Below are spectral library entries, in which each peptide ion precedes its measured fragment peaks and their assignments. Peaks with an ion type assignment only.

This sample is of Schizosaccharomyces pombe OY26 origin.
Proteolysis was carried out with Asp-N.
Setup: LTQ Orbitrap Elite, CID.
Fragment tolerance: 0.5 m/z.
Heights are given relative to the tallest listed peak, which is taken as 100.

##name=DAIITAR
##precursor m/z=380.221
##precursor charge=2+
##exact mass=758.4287
Mass,Abund,label
159.0,7,a2
187.0,16,b2
246.1,3,y2
272.2,14,a3
282.2,3,b3-H2O
287.2,17,y5 2+
300.1,41,b3
322.9,27,y6 2+
347.2,27,y3
395.2,3,b4-H2O
413.2,11,b4
442.3,2,y4-H2O
460.3,100,y4
461.4,7,y4 isotope
514.4,2,b5
573.4,25,y5
Posterior probability: 98%

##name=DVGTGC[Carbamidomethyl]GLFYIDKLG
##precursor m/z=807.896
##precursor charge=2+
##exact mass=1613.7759
Mass,Abund,label
432.2,39,y4
545.3,25,y5
690.3,25,y6-H2O
700.9,48,y13 2+
708.4,74,y6
760.3,33,b8
770.5,100,b14 2+
855.4,60,y7
856.6,42,y7 isotope
907.4,58,b9
1025.5,27,y9
1070.3,23,b10
1183.4,43,b11
1242.5,30,y11
1243.5,24,y11 isotope
1298.5,33,b12
Posterior probability: 99%

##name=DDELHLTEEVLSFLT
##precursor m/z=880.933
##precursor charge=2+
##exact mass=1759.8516
Mass,Abund,label
691.5,31,b12 2+
821.4,100,b14 2+
935.4,33,b8-H2O
1020.4,23,y9-H2O
1082.4,32,b9
1181.4,77,b10
1182.4,27,b10 isotope
1294.6,50,b11
1295.5,41,b11 isotope
1363.5,23,b12-H2O
Posterior probability: 99%

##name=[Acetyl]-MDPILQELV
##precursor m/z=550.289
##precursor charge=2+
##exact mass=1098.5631
Mass,Abund,label
174.0,15,b1
289.2,37,b2
360.3,26,y3
386.0,8,b3
488.3,37,y4
499.2,15,b4
601.4,12,y5
612.3,38,b5
740.4,34,b6
811.5,100,y7
869.4,41,b7
926.5,41,y8
982.5,71,b8
983.7,9,b8 isotope
Posterior probability: 99%

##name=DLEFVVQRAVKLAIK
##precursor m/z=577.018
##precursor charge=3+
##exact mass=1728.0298
Mass,Abund,label
201.1,16,a2
229.1,7,b2
358.2,5,b3
426.4,4,y4-H2O
427.4,1,y4-H2O isotope
495.4,11,y13-H2O 3+ or y13-NH3 3+
505.3,4,b4
514.1,6,y9 2+
604.4,3,b5
613.2,29,y11 2+
686.8,89,y12 2+
742.5,15,y7
751.3,100,y13 2+
1157.8,2,b10
Posterior probability: 99%